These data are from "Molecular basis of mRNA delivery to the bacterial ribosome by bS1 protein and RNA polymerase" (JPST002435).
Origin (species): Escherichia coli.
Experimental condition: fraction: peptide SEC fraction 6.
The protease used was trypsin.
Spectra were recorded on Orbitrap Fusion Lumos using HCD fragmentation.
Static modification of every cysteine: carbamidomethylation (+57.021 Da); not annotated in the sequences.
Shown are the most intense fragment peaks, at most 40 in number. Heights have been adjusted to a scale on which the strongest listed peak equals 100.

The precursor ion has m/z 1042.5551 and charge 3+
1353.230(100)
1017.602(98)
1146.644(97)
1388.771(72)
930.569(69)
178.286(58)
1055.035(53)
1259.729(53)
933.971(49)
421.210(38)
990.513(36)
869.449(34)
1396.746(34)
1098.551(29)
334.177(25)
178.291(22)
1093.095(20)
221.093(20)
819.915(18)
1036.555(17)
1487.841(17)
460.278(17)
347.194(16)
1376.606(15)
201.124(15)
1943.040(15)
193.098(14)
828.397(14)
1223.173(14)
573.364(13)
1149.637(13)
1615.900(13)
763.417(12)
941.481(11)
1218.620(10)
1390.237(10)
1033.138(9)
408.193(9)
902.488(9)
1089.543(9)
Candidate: not identified